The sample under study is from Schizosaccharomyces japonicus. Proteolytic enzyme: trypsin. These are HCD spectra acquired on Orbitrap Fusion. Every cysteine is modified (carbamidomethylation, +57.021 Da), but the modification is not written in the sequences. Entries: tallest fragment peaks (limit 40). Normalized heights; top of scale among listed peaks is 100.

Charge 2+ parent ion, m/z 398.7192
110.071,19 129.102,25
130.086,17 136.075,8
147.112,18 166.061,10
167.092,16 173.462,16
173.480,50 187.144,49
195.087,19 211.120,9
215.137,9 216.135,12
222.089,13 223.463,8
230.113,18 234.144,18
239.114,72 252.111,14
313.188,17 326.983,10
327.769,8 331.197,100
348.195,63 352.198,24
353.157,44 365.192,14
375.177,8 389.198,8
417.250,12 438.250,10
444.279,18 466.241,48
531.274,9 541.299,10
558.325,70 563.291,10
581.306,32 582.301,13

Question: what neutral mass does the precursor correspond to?
795.424 Da, found by subtracting 1.00728 from the m/z and multiplying the difference by 2.

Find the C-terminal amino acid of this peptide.
K = lysine.

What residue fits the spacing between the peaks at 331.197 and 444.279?
With a residue mass of 113.084, leucine or isoleucine (L/I) matches the gap of 113.082.

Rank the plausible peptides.
THNLPSK (prob. 0.99)

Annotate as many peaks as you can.
mz,ion
331.197,y3
239.114,b2
558.325,y5
348.195,y6^2
466.241,b4
353.157,b3
129.102,y1-H2O
110.071,H immonium
444.279,y4
234.144,y2
147.112,y1
130.086,y1-NH3
313.188,y3-H2O
252.111,int. HN
365.192,int. HNL
216.135,y2-H2O
541.299,y5-NH3
563.291,b5
211.120,a2

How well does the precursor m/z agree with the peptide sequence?
Referenced to the computed m/z of 398.7192, the error is -0.1 ppm.